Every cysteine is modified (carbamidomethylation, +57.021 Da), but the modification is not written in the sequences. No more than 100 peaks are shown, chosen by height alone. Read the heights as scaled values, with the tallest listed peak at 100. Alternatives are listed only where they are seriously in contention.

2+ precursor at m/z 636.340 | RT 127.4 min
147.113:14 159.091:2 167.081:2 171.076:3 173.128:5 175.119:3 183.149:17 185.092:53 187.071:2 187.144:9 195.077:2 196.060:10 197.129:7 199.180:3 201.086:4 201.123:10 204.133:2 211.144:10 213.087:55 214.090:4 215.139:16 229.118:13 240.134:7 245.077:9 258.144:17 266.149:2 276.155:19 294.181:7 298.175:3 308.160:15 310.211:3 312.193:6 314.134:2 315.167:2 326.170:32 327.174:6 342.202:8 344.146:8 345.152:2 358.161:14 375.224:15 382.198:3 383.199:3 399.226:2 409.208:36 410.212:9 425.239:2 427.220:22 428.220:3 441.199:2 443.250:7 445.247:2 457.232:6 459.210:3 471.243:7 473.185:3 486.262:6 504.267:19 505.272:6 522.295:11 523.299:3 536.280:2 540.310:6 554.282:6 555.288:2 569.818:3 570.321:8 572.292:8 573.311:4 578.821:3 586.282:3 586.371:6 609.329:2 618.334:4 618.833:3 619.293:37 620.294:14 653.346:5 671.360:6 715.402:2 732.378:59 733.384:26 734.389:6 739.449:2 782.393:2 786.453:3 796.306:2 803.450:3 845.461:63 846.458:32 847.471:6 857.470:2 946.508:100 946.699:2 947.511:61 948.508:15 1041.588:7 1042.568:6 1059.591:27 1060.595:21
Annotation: 147.113: y1 | 276.155: y2 | 375.224: y3 | 504.267: y4 | 619.293: y5 | 732.378: y6 | 845.461: y7 | 946.508: y8 | 1059.591: y9 | 578.821: y10^2 | 213.087: b2 | 326.170: b3 | 427.220: b4 | 258.144: y2-H2O | 1041.588: y9-H2O | 1042.568: y9-NH3 | 569.818: y10-H2O^2 | 195.077: b2-H2O | 308.160: b3-H2O | 409.208: b4-H2O | 522.295: b5-H2O | 185.092: a2 | 298.175: a3 | 399.226: a4 | 183.149: PL-CO internal | 187.144: LT-CO internal | 197.129: LT-H2O internal | 201.123: ID-CO internal | 211.144: PL internal | 215.139: LT internal | 229.118: ID internal | 245.077: DE internal | 294.181: PLT-H2O internal | 312.193: PLT internal | 342.202: LID internal | 344.146: DEV internal | 358.161: IDE internal | 443.250: TLID internal | 457.232: IDEV internal | 471.243: LIDE internal | 473.185: DEVE internal | 214.090: b2 13C | 327.174: b3 13C | 345.152: DEV internal 13C | 410.212: b4-H2O 13C | 428.220: b4 13C | 505.272: y4 13C | 523.299: b5-H2O 13C | 620.294: y5 13C | 733.384: y6 13C | 734.389: y6 13C2 | 846.458: y7 13C | 947.511: y8 13C | 948.508: y8 13C2 | 1060.595: y9 13C
Leading candidate: DPLTLIDEVEK
Match confidence: very high, 99%
Matched intensity: 86%; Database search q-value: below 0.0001; Order not fixed by the main ion series: none

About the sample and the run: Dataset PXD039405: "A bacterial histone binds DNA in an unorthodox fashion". Experimental condition: organism: Bdellovibrio bacteriovorus; material: cells; extract: whole cell extract; method: Q Exactive, HCD, 120 min gradient. Digestion: trypsin. MS/MS fragmentation: HCD.